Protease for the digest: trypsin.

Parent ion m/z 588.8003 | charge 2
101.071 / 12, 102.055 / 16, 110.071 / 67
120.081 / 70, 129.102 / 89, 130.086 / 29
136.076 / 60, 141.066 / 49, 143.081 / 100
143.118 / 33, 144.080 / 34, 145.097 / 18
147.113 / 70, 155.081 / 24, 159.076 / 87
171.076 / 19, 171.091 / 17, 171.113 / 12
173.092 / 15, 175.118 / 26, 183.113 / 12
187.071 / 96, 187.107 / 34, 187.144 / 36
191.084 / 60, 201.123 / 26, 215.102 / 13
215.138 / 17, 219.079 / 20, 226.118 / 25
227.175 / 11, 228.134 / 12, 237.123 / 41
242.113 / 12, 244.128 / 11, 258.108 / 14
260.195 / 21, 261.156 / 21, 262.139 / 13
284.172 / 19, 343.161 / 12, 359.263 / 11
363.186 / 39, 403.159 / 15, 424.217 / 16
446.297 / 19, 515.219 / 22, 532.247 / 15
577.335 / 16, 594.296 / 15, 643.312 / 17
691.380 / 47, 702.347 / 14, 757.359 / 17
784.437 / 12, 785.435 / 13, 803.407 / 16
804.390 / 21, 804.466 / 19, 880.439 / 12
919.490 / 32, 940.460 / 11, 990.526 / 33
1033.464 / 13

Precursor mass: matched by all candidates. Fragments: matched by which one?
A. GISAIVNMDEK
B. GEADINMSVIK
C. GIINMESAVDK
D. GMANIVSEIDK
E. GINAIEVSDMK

(B)
Number of matched b and y ions: 2 for A, 11 for B, 3 for C, 2 for D and 2 for E.

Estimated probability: 99%
Assignments: y1 (147.113) | y2 (260.195) | y3 (359.263) | y4 (446.297) | y5 (577.335) | y6 (691.380) | y7 (804.466) | y8 (919.490) | y9 (990.526) | b2 (187.071) | b3 (258.108) | y1-H2O (129.102) | y1-NH3 (130.086) | a2 (159.076) | internal DIN (343.161) | immonium E (102.055)